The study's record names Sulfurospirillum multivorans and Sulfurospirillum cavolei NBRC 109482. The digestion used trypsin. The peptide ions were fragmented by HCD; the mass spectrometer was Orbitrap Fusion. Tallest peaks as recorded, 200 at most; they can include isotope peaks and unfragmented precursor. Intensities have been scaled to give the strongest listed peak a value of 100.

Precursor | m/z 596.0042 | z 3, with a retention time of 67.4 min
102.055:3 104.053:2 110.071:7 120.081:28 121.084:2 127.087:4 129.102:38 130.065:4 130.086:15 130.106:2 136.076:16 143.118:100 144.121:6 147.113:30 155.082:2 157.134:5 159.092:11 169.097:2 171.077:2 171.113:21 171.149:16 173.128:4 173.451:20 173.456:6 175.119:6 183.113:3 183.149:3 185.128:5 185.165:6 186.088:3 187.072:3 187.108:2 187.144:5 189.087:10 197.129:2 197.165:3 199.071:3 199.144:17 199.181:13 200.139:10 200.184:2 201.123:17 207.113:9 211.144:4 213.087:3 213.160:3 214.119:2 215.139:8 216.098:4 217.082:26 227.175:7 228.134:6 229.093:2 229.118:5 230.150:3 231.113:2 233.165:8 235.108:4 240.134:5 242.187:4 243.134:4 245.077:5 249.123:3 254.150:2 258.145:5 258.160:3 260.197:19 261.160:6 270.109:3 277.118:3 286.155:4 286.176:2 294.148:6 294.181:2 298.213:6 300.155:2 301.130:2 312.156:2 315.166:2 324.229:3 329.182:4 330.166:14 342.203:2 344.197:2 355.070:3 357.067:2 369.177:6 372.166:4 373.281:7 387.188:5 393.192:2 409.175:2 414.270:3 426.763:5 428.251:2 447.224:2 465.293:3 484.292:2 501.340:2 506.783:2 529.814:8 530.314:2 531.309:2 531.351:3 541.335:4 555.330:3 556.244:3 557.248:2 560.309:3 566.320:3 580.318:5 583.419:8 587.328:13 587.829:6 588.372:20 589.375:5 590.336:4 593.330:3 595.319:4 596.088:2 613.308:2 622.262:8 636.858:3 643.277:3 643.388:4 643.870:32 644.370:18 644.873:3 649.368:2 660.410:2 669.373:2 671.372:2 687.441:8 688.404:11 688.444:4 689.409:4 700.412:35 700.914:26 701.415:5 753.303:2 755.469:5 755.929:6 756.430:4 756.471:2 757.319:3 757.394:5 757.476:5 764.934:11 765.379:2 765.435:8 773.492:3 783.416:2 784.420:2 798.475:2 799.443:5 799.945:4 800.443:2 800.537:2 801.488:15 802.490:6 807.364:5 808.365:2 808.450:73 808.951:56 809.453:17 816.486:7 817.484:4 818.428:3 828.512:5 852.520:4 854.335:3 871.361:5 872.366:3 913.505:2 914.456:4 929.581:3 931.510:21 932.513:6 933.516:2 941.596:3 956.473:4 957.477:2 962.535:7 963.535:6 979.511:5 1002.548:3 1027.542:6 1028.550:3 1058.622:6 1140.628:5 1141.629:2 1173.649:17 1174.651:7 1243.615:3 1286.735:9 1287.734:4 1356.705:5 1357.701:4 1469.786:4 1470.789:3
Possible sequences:
* GISEIIDEERIGTLLK | near certain
Elemental formula: C78H136N20O27
Calculated monoisotopic mass: 1784.9884 Da
Precursor error: +1.3 ppm
Intensity explained: 55%
Bond coverage: 12 of 15
From protein: Tyrosine--tRNA ligase (tyrS, A0AA86DZ68)
Protein positions: 15-30
Stretches of unproven order: G1-I2, R10-I11, G12-T13
Peak assignments: a2 = 143.12 | y14++ = 808.45 | y14++ isotope = 808.95 | y1-H2O = 129.10 | y12++ = 700.41 | y11++ = 643.87 | y1 = 147.11 | int(SE) = 217.08 | y12++ isotope = 700.91 | b2 = 171.11 | y2 = 260.20 | y11++ isotope = 644.37 | int(IS) = 201.12 | y14++ 2nd isotope = 809.45 | y10 = 1173.65 | y1-NH3 = 130.09 | int(ISE) = 330.17 | int(II-CO) = 199.18 | y10++ = 587.33 | y13++ = 764.93 | int(SE-CO) = 189.09 | y11 = 1286.74 | y13++ isotope = 765.44 | y9++ = 529.81 | int(TL) = 215.14 | y10 isotope = 1174.65 | y3 = 373.28 | int(II) = 227.18 | y13-H2O++ = 755.93 | a2 isotope = 144.12 | y9 = 1058.62 | b4-H2O = 369.18 | y10++ isotope = 587.83 | b3 = 258.15 | b3-H2O = 240.13 | y12++ 2nd isotope = 701.42 | int(ID) = 229.12 | y14-H2O++ = 799.44 | y3++ = 187.14 | b4 = 387.19 | int(DE) = 245.08 | int(IS-CO) = 173.13 | int(EI) = 243.13 | y14-H2O++ isotope = 799.95 | y2-H2O = 242.19 | y11 isotope = 1287.73 | y13-H2O++ isotope = 756.43 | int(SE-H2O) = 199.07 | y11++ 2nd isotope = 644.87 | y8 = 929.58 | y5 = 531.35 | int(IS-H2O) = 183.11 | imm E = 102.06 | a3 = 230.15 | y8++ = 465.29 | int(IID) = 342.20 | y1-H2O isotope = 130.11 | y14-H2O++ 2nd isotope = 800.44 | int(II-CO) isotope = 200.18 | int(ISE-H2O) = 312.16 | y9++ isotope = 530.31 | int(TL-H2O) = 197.13 | y7 = 800.54